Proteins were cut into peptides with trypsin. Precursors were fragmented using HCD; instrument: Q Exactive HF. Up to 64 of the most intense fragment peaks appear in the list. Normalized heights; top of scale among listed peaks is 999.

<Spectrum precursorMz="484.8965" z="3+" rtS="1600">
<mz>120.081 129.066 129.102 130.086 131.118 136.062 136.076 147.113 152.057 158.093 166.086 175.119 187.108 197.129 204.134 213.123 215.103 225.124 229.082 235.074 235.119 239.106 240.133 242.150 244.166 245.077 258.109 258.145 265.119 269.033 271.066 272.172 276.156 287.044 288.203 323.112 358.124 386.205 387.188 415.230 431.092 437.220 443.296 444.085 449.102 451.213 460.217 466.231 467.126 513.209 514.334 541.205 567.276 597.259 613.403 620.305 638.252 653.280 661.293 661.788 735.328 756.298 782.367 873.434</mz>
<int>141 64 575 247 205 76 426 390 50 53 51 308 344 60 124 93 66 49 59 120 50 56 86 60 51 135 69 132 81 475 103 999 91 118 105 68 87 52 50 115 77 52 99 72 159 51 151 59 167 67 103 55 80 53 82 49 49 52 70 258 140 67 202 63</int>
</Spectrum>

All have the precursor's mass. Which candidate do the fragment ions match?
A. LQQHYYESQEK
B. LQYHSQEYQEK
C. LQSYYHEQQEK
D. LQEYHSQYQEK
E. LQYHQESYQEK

(D)
b and y ions matched: 3 for A, 4 for B, 3 for C, 6 for D and 4 for E.

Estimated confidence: secure, 99%
Annotated peaks: y1-H2O (129.102); y1-NH3 (130.086); Imm-Y (136.076); y1 (147.113); b2-NH3 (225.124); b2 (242.150); y2-H2O (258.145); y2 (276.156); y3-H2O (386.205); y3-NH3 (387.188); y7-H2O++ (451.213); y7++ (460.217); y4 (567.276); y9-H2O++ (597.259); y10-H2O++ (661.293); y10-NH3++ (661.788); y6 (782.367)